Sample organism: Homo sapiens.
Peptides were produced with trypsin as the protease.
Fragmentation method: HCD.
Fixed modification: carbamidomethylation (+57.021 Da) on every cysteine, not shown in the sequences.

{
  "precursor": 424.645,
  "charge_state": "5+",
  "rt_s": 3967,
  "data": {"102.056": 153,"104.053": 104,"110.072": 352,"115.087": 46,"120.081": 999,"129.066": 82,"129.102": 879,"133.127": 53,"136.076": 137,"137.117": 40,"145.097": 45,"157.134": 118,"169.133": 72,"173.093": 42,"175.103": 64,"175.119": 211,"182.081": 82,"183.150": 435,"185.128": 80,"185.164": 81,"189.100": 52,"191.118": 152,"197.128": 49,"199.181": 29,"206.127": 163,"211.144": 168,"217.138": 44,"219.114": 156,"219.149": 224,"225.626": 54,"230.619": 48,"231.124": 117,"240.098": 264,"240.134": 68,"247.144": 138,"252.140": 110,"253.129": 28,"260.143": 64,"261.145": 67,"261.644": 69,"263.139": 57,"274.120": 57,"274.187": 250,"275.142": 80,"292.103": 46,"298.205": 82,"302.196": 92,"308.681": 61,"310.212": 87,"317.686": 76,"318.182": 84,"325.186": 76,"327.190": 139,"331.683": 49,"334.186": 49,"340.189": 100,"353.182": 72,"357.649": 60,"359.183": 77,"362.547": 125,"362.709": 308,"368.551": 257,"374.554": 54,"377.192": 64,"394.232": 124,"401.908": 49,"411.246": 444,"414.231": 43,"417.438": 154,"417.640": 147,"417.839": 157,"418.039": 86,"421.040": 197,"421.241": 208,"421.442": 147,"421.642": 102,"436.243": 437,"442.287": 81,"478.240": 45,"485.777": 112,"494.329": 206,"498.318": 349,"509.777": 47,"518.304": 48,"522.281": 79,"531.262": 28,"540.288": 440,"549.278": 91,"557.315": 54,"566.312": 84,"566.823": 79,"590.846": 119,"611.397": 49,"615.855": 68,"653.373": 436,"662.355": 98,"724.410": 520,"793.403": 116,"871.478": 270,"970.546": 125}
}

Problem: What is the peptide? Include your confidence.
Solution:
1. EKHTALMKPIVFALEHVR [99%]

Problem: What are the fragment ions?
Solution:
ion	m/z
a1	102.06
imm M	104.05
imm H	110.07
imm F	120.08
internal-TA-CO	145.10
internal-AL-CO	157.13
internal-TA	173.09
y1	175.12
internal-PI-CO	183.15
internal-AL	185.13
b3-H2O++	189.10
internal-FA-CO	191.12
y3++	206.13
internal-PI	211.14
internal-FA	219.11
internal-VF-CO	219.15
b2-H2O	240.13
internal-VF	247.14
internal-MK	260.14
y4-H2O++	261.64
y2	274.19
b5-H2O++	275.14
internal-PIV	310.21
y5-H2O++	318.18
y5++	327.19
b6-H2O++	331.68
y6++	362.71
b3-H2O	377.19
y10+++	394.23
y3	411.25
parent-H2O^5	421.04
parent-NH3^5	421.24
parent-NH3^5 M+1	421.44
parent-NH3^5 M+2	421.64
y7++	436.24
b4-H2O	478.24
y8++	485.78
b9-H2O++	509.78
y13+++	518.30
y4-H2O	522.28
y4	540.29
b5-H2O	549.28
y10++	590.85
b11-H2O++	615.86
y5	653.37
y6	724.41
b7-H2O	793.40
y7	871.48
y8	970.55

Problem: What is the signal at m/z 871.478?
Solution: The ion at m/z 871.478 is y7, corresponding to the last 7 residues (FALEHVR), charge 1+.

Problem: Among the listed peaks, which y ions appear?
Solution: y1, y2, y3, y4, y5, y6, y7, y8, y10 and y13.

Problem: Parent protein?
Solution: Serine/threonine-protein kinase SMG1 (SMG1, Q96Q15), residues 2008 to 2025.

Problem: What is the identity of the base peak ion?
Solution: The peak at m/z 120.081 is the ion imm F, which here means the immonium ion of phenylalanine.